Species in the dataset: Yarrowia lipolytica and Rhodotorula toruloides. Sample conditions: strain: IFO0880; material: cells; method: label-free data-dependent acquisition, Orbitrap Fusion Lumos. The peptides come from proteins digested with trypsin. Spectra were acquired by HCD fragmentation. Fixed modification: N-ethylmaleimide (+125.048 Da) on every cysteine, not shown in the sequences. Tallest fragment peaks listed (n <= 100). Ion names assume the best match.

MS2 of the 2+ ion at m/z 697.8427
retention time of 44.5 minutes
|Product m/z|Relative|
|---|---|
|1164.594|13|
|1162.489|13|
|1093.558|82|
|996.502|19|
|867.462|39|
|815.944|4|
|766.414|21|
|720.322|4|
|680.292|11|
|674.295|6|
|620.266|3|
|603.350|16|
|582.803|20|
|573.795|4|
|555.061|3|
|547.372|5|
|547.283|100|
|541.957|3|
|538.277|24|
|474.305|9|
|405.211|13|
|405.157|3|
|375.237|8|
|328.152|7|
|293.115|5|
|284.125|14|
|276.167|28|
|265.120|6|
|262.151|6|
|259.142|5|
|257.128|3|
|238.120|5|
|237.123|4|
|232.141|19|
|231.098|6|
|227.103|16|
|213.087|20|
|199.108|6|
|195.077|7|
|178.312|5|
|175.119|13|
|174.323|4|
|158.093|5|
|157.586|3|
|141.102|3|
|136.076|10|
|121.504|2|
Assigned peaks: y(1) +R 175.12, y(2) +S 262.15, y(3) +I 375.24, y(4) +V 474.31, y(5) +E 603.35, y(6) +Y 766.41, y(7) +T 867.46, y(8) +E 996.50, y(9) +P 1093.56, y(9)²⁺ 547.28, y(10) +A 1164.59, y(10)²⁺ 582.80, b(2) +ET 231.10, y(1)-NH3 158.09, y(9)-H2O²⁺ 538.28, y(10)-H2O²⁺ 573.80, b(2)-H2O 213.09, b(3)-H2O 284.13, int(PE-CO) 199.11, int(PE) 227.10, int(TY-CO) 237.12, int(TY) 265.12, int(YE) 293.12, int(PET) 328.15, immonium Y 136.08
Assignment: ETAPETYEVISR
Certainty: very high
Modified residues: none; Error: -1.2 ppm; Observed mass: 1393.671 Da; Order not fixed by the main ion series: E1-T2